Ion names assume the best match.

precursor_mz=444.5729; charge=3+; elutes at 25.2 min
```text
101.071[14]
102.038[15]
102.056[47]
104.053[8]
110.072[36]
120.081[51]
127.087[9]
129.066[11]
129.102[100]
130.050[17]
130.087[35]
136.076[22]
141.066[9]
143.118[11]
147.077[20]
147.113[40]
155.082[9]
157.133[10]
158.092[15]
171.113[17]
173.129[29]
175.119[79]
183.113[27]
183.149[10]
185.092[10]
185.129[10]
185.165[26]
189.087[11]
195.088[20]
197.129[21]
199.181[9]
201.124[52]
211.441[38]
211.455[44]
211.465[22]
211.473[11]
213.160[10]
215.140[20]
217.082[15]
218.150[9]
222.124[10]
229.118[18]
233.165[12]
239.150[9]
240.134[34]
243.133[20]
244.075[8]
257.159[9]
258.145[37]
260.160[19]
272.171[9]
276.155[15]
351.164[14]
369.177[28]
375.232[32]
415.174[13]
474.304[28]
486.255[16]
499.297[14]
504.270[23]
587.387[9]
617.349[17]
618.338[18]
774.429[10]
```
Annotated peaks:
ion	m/z
a1	101.071
Imm-E	102.056
b2-H2O++	120.081
y1-H2O	129.102
y1-NH3	130.087
y1	147.113
b3-NH3++	185.092
b2-H2O	239.150
b2-NH3	240.134
b2	257.159
y2-H2O	258.145
y2	276.155
b3-NH3	369.177
y4-H2O	486.255
b4	499.297
y4	504.270
y5	617.349
Assignment: QKELSEIEVEK
P(correct): 0.99
Could also be: nothing close
Formula: C57H98N14O22
Intensity explained: 36%
Cleavages seen: 6 of 10
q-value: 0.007
From protein: Major vault protein (A0A1I8JD39)
Protein positions: 777-787
Measured neutral mass: 1330.697 Da
Stretches of unproven order: Q1-K2, E3-L4, S5-E6, E8-V9

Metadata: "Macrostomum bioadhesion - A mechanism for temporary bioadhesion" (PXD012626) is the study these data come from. The sample is from Macrostomum lignano. Sample conditions: strain: DV1. The protease here was trypsin. Fragmentation by HCD; spectra measured on Q Exactive.